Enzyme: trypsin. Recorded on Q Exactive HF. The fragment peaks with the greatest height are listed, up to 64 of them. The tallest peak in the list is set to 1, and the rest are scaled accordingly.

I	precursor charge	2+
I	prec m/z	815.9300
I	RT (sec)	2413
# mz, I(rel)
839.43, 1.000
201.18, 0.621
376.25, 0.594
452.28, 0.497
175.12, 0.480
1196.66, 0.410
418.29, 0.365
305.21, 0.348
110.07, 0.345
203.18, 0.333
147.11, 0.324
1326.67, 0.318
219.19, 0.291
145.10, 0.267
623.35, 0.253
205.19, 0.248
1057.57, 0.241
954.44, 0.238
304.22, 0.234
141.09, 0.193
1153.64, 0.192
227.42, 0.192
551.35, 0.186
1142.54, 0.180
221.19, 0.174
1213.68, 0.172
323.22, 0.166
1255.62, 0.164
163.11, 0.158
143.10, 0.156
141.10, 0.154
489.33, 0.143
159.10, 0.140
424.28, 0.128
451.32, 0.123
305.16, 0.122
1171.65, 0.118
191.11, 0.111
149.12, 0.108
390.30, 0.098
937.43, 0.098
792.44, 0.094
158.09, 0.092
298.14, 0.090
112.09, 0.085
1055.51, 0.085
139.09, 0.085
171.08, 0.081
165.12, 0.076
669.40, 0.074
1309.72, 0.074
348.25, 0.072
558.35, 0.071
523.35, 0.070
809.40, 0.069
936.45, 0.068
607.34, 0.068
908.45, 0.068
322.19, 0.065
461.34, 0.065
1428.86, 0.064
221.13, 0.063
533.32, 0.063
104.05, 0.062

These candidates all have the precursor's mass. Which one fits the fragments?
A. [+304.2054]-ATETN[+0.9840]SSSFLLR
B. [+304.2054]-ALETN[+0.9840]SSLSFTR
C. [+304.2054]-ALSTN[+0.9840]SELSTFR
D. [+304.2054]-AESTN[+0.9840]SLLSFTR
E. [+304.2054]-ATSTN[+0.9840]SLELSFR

Answer: C
b and y ion matches: 3 for A, 6 for B, 11 for C, 4 for D and 4 for E.

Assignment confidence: 99%
Ion assignments: 175.12 y1 +R; 322.19 y2 +F; 623.35 y5 +LST; 839.43 y7 +SE; 954.44 y8 +N[+0.9840]; 1055.51 y9 +T; 1142.54 y10 +S; 1255.62 y11 +L; 376.25 b1 +[+304.2054]-A; 489.33 b2 +L; 792.44 b5 +STN[+0.9840]; 158.09 y1-NH3; 305.16 y2-NH3; 936.45 y8-H2O; 937.43 y8-NH3; 558.35 b3-H2O; 348.25 a1; 461.34 a2; 112.09 immonium R-NH3